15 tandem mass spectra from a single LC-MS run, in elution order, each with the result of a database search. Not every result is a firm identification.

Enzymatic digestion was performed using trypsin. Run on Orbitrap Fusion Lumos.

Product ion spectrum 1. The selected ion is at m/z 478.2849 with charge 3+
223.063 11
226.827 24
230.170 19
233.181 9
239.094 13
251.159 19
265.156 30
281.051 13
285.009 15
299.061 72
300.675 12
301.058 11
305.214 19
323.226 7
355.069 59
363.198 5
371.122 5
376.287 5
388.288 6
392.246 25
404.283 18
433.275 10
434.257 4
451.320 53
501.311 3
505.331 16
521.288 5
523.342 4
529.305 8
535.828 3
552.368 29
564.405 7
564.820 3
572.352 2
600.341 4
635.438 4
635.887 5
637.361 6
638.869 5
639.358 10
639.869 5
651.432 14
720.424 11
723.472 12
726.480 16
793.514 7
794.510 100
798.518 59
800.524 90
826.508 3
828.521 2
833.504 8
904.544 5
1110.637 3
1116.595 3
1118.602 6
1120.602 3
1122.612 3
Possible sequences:
* [+304.2071]-SHALN[-17.0265]ATK[+304.2071] [75%]
Peak labels:
451.320 → y1 +K[+304.2071]
552.368 → y2 +T
720.424 → y4 +N[-17.0265]A
833.504 → y5 +L
904.544 → y6 +A
392.246 → b1 +[+304.2071]-S
529.305 → b2 +H
265.156 → b2++
600.341 → b3 +A
300.675 → b3++
501.311 → a2
572.352 → a3
305.214 → whole tag

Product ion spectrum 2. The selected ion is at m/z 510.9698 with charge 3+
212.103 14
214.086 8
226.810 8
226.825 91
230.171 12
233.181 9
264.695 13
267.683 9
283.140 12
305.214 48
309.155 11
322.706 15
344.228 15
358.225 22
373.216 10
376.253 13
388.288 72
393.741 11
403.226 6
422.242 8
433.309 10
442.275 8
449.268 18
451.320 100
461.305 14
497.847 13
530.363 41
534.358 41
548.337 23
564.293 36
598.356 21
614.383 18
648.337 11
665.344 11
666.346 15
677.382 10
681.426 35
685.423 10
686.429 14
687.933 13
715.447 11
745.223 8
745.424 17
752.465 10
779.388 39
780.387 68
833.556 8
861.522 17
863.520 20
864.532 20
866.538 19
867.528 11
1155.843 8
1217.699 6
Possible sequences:
* K[+304.2071]PNAAFM[+15.9949]K[+304.2071] [80%]
* [+304.2071]-KPNAAFM[+15.9949]K[+304.2071] [5%]
Localization is not certain.
Peak labels for the first candidate:
451.320 → y1 +K[+304.2071]
598.356 → y2 +M[+15.9949]
745.424 → y3 +F
373.216 → y3++
530.363 → b2 +K[+304.2071]P
322.706 → b3++ +N
715.447 → b4 +A
358.225 → b4++
393.741 → b5++ +A
433.309 → y1-H2O
534.358 → y2-CH4SO
681.426 → y3-CH4SO
752.465 → y4-CH4SO
283.140 → internal-PNA
305.214 → whole tag

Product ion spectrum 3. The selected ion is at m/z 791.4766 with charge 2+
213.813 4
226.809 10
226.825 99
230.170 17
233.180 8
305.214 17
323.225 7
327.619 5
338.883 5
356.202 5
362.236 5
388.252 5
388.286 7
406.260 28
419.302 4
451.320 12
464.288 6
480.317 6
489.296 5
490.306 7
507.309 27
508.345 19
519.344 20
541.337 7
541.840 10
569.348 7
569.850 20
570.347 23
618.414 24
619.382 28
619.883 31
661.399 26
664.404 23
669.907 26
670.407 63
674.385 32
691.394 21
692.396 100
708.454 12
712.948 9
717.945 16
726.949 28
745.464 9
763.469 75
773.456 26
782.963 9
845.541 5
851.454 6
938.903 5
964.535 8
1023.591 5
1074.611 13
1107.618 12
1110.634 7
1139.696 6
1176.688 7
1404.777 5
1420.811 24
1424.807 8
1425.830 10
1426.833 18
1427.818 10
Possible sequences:
* [+304.2071]-TLVLNNN[+0.9840]GK[+304.2071] [85%]
Intensity explained: 15%
Order not fixed by the main ion series: N6-N7
Peak labels:
451.320 → y1 +K[+304.2071]
508.345 → y2 +G
851.454 → y5 +NNN[+0.9840]
964.535 → y6 +L
1176.688 → y8 +LV
406.260 → b1 +[+304.2071]-T
519.344 → b2 +L
618.414 → b3 +V
845.541 → b5 +LN
1074.611 → b7 +NN[+0.9840]
782.963 → parent-NH3++
305.214 → whole tag

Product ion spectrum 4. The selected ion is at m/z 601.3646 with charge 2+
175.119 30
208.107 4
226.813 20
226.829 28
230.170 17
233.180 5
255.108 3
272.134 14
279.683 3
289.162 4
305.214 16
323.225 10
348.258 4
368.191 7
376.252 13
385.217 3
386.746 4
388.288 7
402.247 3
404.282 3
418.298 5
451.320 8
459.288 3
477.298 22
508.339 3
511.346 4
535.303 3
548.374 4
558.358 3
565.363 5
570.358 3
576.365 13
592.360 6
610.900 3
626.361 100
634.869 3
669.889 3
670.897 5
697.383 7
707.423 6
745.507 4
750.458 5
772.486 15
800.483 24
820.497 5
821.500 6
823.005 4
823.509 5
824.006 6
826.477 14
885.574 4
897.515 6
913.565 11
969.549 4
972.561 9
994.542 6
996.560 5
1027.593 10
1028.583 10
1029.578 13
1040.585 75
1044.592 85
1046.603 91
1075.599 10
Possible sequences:
* [+304.2071]-ATVE[-18.0106]LLNR [90%]
Intensity explained: 37%
Order not fixed by the main ion series: E4-L5
Peak labels:
175.119 → y1 +R
289.162 → y2 +N
402.247 → y3 +L
626.361 → y5 +E[-18.0106]L
826.477 → y7 +TV
376.252 → b1 +[+304.2071]-A
477.298 → b2 +T
576.365 → b3 +V
800.483 → b5 +E[-18.0106]L
913.565 → b6 +L
272.134 → y2-NH3
385.217 → y3-NH3
707.423 → y6-H2O
459.288 → b2-H2O
558.358 → b3-H2O
348.258 → a1
548.374 → a3
772.486 → a5
885.574 → a6
592.360 → parent-H2O++
305.214 → whole tag

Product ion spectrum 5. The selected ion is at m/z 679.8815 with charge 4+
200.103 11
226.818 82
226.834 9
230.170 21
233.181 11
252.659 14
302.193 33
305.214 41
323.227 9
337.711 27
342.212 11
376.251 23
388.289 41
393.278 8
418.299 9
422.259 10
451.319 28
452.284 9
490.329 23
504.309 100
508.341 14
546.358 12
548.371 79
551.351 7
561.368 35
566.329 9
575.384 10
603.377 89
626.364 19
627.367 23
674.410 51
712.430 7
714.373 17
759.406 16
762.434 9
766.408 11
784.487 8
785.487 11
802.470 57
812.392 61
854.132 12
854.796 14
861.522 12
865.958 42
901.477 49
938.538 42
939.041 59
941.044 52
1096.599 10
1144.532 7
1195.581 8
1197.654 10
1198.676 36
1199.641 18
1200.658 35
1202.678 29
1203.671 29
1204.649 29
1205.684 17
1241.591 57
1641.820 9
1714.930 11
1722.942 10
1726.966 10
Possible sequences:
* [+304.2071]-AQVAQIAGK[+304.2071]PS[+27.9949]SEVSMIHAR [35%]
* [+304.2071]-AQVAQIAGK[+304.2071]PSS[+27.9949]EVSMIHAR [35%]
* [+304.2071]-AQVAQIAGK[+304.2071]PSSEVS[+27.9949]MIHAR [10%]
Localization is not certain.
Peak labels for the first candidate:
714.373 → y6
1144.532 → y10
1241.591 → y11 +P
865.958 → y13++ +GK[+304.2071]
901.477 → y14++ +A
376.251 → b1 +[+304.2071]-A
504.309 → b2 +Q
603.377 → b3 +V
674.410 → b4 +A
802.470 → b5 +Q
575.384 → a3
561.368 → internal-AGK[+304.2071]
305.214 → whole tag

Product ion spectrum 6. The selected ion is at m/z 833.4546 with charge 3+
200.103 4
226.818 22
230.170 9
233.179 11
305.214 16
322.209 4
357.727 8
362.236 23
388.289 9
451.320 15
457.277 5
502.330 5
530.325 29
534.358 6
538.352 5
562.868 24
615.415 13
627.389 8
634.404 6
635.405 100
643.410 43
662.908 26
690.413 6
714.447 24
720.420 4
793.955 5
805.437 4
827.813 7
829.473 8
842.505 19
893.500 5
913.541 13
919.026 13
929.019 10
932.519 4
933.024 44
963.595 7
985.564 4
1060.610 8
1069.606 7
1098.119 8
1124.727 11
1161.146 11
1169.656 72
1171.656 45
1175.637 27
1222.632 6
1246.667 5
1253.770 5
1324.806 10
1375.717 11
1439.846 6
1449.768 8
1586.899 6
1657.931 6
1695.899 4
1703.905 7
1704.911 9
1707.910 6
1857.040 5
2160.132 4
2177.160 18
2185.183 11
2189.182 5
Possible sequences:
* [+304.2071]-AGLPAQVM[+15.9949]IDFSHANSSK[+304.2071] via the M+1 peak [50%]
* [+304.2071]-AGLPAQVMIDFSH[+15.9949]ANSSK[+304.2071] via the M+1 peak [5%]
Localization is not certain.
Peak labels for the first candidate:
451.320 → y1 +K[+304.2071]
538.352 → y2 +S
643.410 → b4
714.447 → b5 +A
842.505 → b6 +Q
615.415 → a4
305.214 → whole tag

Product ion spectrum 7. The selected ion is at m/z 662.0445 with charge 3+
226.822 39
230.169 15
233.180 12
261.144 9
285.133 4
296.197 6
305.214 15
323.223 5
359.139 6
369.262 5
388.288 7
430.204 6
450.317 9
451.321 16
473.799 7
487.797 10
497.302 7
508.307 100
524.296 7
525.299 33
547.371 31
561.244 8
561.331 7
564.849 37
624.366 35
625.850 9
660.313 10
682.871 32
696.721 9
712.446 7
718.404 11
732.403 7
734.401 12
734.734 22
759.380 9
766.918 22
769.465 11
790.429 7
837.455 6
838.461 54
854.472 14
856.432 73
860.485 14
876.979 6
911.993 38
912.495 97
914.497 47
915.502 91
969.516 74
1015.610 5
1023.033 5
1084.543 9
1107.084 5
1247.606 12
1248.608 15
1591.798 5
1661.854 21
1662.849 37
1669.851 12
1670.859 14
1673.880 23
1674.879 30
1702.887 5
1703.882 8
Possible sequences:
* [+304.2071]-K[+304.2071]YDIPVVMD[-18.0106]SAR [55%]
* [+304.2071]-K[+304.2071]YDIPVVMDS[-18.0106]AR [35%]
Localization is not certain.
Peak labels for the first candidate:
430.204 → y4
561.244 → y5 +M
660.313 → y6 +V
759.380 → y7 +V
856.432 → y8 +P
969.516 → y9 +I
1084.543 → y10 +D
1247.606 → y11 +Y
369.262 → b1++ +[+304.2071]-K[+304.2071]
1015.610 → b3 +YD
508.307 → b3++
564.849 → b4++ +I
712.446 → b7++ +PVV
296.197 → internal-PVV
305.214 → whole tag
1248.608 → y11 isotope

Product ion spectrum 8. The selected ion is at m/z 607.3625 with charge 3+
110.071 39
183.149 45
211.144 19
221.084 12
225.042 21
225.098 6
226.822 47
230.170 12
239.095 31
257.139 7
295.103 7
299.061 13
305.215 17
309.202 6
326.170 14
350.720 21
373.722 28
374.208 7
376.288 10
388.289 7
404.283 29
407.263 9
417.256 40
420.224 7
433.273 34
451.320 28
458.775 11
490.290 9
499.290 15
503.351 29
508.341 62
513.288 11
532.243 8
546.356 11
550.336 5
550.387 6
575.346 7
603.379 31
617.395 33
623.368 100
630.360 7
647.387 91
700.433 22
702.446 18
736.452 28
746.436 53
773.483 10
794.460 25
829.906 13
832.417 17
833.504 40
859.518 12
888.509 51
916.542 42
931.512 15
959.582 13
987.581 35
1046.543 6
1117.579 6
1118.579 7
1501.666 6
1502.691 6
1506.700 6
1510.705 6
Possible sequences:
* [+304.2071]-VVNT[+27.9949]LGAPIDGK[+304.2071] [90%]
Intensity explained: 42%
Order not fixed by the main ion series: none
Peak labels:
451.320 → y1 +K[+304.2071]
508.341 → y2 +G
623.368 → y3 +D
736.452 → y4 +I
833.504 → y5 +P
417.256 → y5++
404.283 → b1 +[+304.2071]-V
503.351 → b2 +V
617.395 → b3 +N
746.436 → b4 +T[+27.9949]
859.518 → b5 +L
916.542 → b6 +G
987.581 → b7 +A
376.288 → a1
959.582 → a7
326.170 → internal-PID
305.215 → whole tag

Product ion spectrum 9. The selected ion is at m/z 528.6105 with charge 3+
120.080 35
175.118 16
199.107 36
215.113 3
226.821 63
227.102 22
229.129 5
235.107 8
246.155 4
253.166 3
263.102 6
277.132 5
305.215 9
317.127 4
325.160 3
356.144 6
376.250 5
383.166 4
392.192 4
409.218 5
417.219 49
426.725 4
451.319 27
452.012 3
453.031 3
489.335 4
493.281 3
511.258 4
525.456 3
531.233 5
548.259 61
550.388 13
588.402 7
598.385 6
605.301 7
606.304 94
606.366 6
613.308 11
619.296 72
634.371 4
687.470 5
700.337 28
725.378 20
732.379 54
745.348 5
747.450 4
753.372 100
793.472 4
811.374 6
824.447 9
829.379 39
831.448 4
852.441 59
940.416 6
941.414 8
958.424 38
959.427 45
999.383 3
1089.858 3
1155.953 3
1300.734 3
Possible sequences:
* [+304.2071]-AS[+27.9949]DFVLAMGQGR [90%]
Intensity explained: 57%
Order not fixed by the main ion series: S2-D3, G9-G11
Peak labels:
175.118 → y1 +R
417.219 → y4 +GQG
548.259 → y5 +M
619.296 → y6 +A
732.379 → y7 +L
831.448 → y8 +V
376.250 → b1 +[+304.2071]-A
606.304 → b3 +S[+27.9949]D
753.372 → b4 +F
852.441 → b5 +V
215.113 → y2-NH3
531.233 → y5-NH3
725.378 → a4
824.447 → a5
235.107 → internal-DF-CO
263.102 → internal-DF
317.127 → internal-MGQ
120.080 → imm. F
305.215 → whole tag

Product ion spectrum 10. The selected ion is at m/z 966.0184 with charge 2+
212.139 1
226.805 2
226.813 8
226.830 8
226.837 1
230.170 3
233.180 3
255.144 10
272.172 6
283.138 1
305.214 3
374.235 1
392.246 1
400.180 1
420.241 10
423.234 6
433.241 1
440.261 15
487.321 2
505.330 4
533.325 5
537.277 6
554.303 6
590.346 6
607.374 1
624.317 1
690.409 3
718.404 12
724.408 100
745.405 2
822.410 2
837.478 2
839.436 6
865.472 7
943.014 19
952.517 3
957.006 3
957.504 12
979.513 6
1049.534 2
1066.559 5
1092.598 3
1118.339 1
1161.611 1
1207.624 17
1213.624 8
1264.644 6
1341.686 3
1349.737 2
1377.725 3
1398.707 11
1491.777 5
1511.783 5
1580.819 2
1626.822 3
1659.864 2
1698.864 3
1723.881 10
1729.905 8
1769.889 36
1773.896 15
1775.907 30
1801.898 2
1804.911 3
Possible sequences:
* [+304.2071]-S[+27.9949]LGQFNLDGINPAPR [90%]
Intensity explained: 65%
Order not fixed by the main ion series: P12-A13, P14-R15
Peak labels:
272.172 → y2 +PR
440.261 → y4 +PA
554.303 → y5 +N
724.408 → y7 +GI
839.436 → y8 +D
952.517 → y9 +L
1066.559 → y10 +N
1213.624 → y11 +F
1341.686 → y12 +Q
1398.707 → y13 +G
1511.783 → y14 +L
420.241 → b1 +[+304.2071]-S[+27.9949]
533.325 → b2 +L
590.346 → b3 +G
718.404 → b4 +Q
865.472 → b5 +F
979.513 → b6 +N
1092.598 → b7 +L
1207.624 → b8 +D
1264.644 → b9 +G
1377.725 → b10 +I
1491.777 → b11 +N
1659.864 → b13 +PA
255.144 → y2-NH3
423.234 → y4-NH3
537.277 → y5-NH3
822.410 → y8-NH3
1049.534 → y10-NH3
392.246 → a1
505.330 → a2
690.409 → a4
837.478 → a5
1349.737 → a10
957.006 → parent-H2O++
957.504 → parent-NH3++
283.138 → internal-NPA
400.180 → internal-NLDG
305.214 → whole tag

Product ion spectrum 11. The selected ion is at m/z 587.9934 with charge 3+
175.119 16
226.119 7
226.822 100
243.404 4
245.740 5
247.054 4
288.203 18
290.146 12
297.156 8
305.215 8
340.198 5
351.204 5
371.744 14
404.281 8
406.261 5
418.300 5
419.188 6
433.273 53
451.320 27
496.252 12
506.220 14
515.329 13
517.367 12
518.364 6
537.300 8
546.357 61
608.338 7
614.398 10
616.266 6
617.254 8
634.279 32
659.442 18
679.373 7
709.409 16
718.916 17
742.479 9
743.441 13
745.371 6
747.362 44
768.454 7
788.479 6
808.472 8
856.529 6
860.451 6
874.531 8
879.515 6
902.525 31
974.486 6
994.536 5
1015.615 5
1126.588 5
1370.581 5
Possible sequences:
* [+304.2071]-QILT[+27.9949]NIIQSEDR [90%]
Intensity explained: 47%
Order not fixed by the main ion series: none
Peak labels:
175.119 → y1 +R
290.146 → y2 +D
419.188 → y3 +E
506.220 → y4 +S
634.279 → y5 +Q
747.362 → y6 +I
860.451 → y7 +I
974.486 → y8 +N
433.273 → b1 +[+304.2071]-Q
546.357 → b2 +I
659.442 → b3 +L
788.479 → b4 +T[+27.9949]
902.525 → b5 +N
1015.615 → b6 +I
616.266 → y5-H2O
617.254 → y5-NH3
518.364 → a2
874.531 → a5
305.215 → whole tag

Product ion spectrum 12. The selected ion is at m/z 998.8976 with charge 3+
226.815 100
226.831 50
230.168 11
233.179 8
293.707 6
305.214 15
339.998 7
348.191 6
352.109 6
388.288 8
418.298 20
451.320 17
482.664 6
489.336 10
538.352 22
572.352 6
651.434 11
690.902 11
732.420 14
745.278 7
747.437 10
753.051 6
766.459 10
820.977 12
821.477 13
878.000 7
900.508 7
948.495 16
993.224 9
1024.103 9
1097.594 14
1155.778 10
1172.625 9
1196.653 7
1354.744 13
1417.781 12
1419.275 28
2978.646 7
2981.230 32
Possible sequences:
* [+304.2071]-LAAGDTDK[+304.2071]LFGTVT[+27.9949]TTDISK[+304.2071] [30%]
* [+304.2071]-LAAGDTDK[+304.2071]LFGTVTTT[+27.9949]DISK[+304.2071] [30%]
* [+304.2071]-LAAGDTDK[+304.2071]LFGTVTT[+27.9949]TDISK[+304.2071] [30%]
Localization is not certain.
Peak labels for the first candidate:
451.320 → y1 +K[+304.2071]
538.352 → y2 +S
651.434 → y3 +I
766.459 → y4 +D
1097.594 → y7 +T[+27.9949]TT
1196.653 → y8 +V
1354.744 → y10 +GT
1024.103 → y13++ +K[+304.2071]LF
418.298 → b1 +[+304.2071]-L
489.336 → b2 +A
732.420 → b5 +AGD
948.495 → b7 +TD
690.902 → b8++ +K[+304.2071]
747.437 → b9++ +L
820.977 → b10++ +F
1172.625 → b17++
993.224 → parent-NH3+++
305.214 → whole tag
821.477 → b10++ isotope

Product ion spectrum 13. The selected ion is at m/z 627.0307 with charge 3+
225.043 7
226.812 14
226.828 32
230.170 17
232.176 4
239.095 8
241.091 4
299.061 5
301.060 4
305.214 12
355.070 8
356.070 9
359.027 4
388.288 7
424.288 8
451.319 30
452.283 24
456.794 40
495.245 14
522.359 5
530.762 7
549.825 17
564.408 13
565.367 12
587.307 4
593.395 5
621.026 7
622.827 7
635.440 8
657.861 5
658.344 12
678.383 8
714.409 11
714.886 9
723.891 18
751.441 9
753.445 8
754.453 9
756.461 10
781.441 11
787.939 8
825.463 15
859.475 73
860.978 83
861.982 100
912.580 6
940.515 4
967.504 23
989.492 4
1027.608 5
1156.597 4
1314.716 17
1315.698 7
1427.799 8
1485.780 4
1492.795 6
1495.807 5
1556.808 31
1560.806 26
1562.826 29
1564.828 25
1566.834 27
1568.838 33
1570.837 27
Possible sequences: none found

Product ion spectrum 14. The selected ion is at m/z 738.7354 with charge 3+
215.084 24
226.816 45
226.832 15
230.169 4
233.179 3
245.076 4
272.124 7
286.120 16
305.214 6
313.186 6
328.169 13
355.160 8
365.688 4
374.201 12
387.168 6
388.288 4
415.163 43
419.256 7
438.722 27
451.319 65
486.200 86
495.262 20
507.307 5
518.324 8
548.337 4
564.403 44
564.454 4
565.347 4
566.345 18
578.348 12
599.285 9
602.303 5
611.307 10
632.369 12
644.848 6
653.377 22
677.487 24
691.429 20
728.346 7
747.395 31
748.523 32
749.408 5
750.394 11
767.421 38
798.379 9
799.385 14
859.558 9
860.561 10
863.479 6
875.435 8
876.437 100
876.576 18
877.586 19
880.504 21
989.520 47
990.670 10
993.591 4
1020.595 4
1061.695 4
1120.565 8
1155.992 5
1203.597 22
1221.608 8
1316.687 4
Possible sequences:
* [+304.2071]-NVNDELMTLLNSS[+27.9949]K[+304.2071] [90%]
Intensity explained: 42%
Order not fixed by the main ion series: none
Peak labels:
451.319 → y1 +K[+304.2071]
566.345 → y2 +S[+27.9949]
653.377 → y3 +S
767.421 → y4 +N
880.504 → y5 +L
993.591 → y6 +L
419.256 → b1 +[+304.2071]-N
518.324 → b2 +V
632.369 → b3 +N
747.395 → b4 +D
876.437 → b5 +E
989.520 → b6 +L
1120.565 → b7 +M
1221.608 → b8 +T
548.337 → y2-H2O
749.408 → y4-H2O
750.394 → y4-NH3
863.479 → y5-NH3
1203.597 → b8-H2O
1316.687 → b9-H2O
245.076 → internal-DE
305.214 → whole tag

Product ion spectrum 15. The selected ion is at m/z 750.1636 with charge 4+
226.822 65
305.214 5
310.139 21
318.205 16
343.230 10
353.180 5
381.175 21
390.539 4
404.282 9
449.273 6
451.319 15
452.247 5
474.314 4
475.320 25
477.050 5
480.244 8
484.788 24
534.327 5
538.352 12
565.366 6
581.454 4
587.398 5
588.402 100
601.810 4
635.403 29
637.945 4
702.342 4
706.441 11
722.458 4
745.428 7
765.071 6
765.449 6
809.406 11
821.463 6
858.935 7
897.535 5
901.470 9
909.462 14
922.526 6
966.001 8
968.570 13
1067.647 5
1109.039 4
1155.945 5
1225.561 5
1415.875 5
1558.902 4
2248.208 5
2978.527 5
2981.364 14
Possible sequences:
* [+304.2071]-VALPPDAVLTVTLSDASLADAPSK[+304.2071] plus a calcium ion in place of two protons (+37.947 Da), site not determined [90%]
Peak labels:
451.319 → y1 +K[+304.2071]
538.352 → y2 +S
635.403 → y3 +P
318.205 → y3++
706.441 → y4 +A
821.463 → y5 +D
702.342 → y11++
809.406 → y13++ +TL
858.935 → y14++ +V
909.462 → y15++ +T
966.001 → y16++ +L
404.282 → b1 +[+304.2071]-V
475.320 → b2 +A
588.402 → b3 +L
897.535 → b6 +PPD
968.570 → b7 +A
1067.647 → b8 +V
310.139 → internal-PPD
381.175 → internal-PPDA
480.244 → internal-PPDAV
305.214 → whole tag